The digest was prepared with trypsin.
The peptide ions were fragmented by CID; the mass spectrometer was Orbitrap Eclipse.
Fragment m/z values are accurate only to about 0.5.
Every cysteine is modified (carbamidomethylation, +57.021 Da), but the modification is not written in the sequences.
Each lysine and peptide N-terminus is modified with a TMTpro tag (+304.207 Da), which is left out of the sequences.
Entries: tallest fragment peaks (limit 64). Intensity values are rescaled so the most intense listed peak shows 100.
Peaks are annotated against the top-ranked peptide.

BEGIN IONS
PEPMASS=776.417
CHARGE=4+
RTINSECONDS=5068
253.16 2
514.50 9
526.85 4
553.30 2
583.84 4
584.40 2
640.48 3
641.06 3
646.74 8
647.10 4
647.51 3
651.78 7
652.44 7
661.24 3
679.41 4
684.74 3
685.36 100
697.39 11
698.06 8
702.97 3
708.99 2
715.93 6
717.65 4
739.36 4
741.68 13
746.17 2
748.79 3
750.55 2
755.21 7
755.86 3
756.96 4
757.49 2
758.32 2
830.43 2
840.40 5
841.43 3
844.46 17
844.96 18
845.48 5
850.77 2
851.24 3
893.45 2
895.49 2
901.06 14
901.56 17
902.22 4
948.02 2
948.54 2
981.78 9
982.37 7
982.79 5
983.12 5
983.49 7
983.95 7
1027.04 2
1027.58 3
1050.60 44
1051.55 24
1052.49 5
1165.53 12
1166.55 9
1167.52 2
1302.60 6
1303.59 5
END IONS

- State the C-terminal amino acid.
  That is arginine (R).

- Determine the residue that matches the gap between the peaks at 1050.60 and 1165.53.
  Subtraction gives 114.93, which matches the residue mass of aspartate (D) (115.03).

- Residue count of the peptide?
  Number of residues: 21.

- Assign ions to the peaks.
  526.85 [b4++]; 553.30 [y4]; 646.74 [b11+++ or y16+++]; 651.78 [y11++]; 685.36 [b12+++]; 697.39 [b7++]; 739.36 [y6]; 840.40 [y7]; 841.43 [y7 13C]; 844.46 [b9++]; 901.06 [b10++]; 1027.04 [b12++]; 1050.60 [y9]; 1051.55 [y9 13C]; 1165.53 [y10]; 1302.60 [y11]; 1303.59 [y11 13C]

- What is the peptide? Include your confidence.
  #1 DKTVNINFFIHDPITGEQYSR, 0.99